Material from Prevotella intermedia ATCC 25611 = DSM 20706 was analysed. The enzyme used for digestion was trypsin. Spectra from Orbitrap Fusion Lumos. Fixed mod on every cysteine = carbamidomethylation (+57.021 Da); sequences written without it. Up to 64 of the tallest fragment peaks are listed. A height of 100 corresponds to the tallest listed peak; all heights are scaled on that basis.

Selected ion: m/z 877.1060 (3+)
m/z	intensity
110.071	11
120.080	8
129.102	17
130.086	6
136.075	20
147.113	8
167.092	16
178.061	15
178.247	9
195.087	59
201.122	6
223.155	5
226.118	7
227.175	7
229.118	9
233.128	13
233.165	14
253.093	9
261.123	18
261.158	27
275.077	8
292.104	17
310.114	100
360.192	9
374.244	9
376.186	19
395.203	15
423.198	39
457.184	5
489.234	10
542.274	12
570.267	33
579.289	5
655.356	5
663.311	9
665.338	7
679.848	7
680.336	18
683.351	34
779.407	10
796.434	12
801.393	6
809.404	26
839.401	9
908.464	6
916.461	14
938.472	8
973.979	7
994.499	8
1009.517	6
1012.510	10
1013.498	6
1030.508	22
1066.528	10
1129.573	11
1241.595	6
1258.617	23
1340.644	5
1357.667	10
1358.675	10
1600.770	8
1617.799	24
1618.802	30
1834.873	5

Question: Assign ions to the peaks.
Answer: H immonium (110.071) | F immonium (120.080) | y1-H2O (129.102) | y1-NH3 (130.086) | Y immonium (136.075) | y1 (147.113) | a2 (167.092) | b2 (195.087) | internal-LS (201.122) | internal-IL (227.175) | internal-DI (229.118) | internal-PY-CO (233.128) | internal-HD (253.093) | internal-PY (261.123) | y2 (261.158) | b3-H2O (292.104) | b3 (310.114) | internal-PYV (360.192) | internal-IFI (374.244) | internal-DIF (376.186) | a4 (395.203) | b4 (423.198) | internal-EPYV (489.234) | a5 (542.274) | b5 (570.267) | a6 (655.356) | y5-NH3 (663.311) | b6-H2O (665.338) | y5 (680.336) | b6 (683.351) | y6 (779.407) | b7 (796.434) | y13^2+ (809.404) | y7 (916.461) | y16^2+ (973.979) | b9-H2O (994.499) | b9 (1012.510) | y8 (1030.508) | y9 (1129.573) | y10-NH3 (1241.595) | y10 (1258.617) | y13-NH3 (1600.770) | y13 (1617.799) | y13 isotope (1618.802)

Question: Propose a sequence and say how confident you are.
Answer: {"GHDIFILSEPYVEVNHVQQYNK": 0.99}

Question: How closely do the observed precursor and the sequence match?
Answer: The computed m/z is 877.1064; the error is therefore -0.4 ppm.